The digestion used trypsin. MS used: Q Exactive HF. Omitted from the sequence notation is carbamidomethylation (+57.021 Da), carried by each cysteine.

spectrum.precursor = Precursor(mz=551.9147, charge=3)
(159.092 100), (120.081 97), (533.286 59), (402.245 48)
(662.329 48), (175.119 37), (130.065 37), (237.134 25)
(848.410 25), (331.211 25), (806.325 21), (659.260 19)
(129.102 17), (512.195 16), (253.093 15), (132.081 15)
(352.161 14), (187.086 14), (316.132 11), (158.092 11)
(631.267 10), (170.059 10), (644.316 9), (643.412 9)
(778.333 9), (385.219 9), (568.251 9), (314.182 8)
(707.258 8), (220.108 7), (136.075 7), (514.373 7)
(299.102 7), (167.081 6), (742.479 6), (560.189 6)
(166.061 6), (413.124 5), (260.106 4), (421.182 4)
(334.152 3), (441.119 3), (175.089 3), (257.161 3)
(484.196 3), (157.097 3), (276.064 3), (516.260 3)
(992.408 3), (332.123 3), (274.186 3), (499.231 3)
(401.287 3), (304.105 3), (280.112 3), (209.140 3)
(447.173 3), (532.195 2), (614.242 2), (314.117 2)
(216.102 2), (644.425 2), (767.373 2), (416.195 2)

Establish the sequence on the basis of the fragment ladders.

Precursor m/z 551.9147 at 3+ works out to 1652.722 Da neutral mass.

y series, reading in from the C-terminus, initial value water plus a proton (19.018):
y1 175.119: +156.101 = R
y2 274.186: +99.067 = V
y3 331.211: +57.025 = G
y4 402.245: +71.034 = A
y5 533.286: +131.041 = M
y6 662.329: +129.043 = E
y7 848.410: +186.081 = W
From the final y ion to the full peptide (MH+): 805.32 = an unresolved gap

b ladder, read from the N-terminal end, beginning with a proton (1.007):
b2 237.134: +236.127 = perhaps H + V (order unknown)
b3 352.161: +115.027 = D
b4 512.195: +160.034 = C(+57.02)
b5 659.260: +147.065 = F
b6 806.325: +147.065 = F
b7 992.408: +186.083 = W

Putting the steps together: [236.127 Da]DCFFWEMAGVR. This is not a full sequence.

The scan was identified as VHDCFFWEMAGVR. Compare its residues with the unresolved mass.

VH weighs 236.127, for the gap of 236.127.
The peptide's calculated mass is 1652.723 Da.

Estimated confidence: 0.99
Peak identities:
120.081: Imm-F
129.102: int GV-CO
157.097: int GV
158.092: y1-NH3
159.092: Imm-W
175.119: y1
209.140: a2
237.134: b2
253.093: int HD
257.161: y2-NH3
260.106: int MAG
274.186: y2
276.064: int DC
314.182: y3-NH3
331.211: y3
334.152: b3-H2O
352.161: b3
385.219: y4-NH3
402.245: y4
413.124: int HDC
416.195: y7-NH3²⁺
484.196: a4
512.195: b4
516.260: y5-NH3
533.286: y5
560.189: int HDCF
631.267: a5
644.316: y6-H2O
659.260: b5
662.329: y6
778.333: a6
806.325: b6
848.410: y7
992.408: b7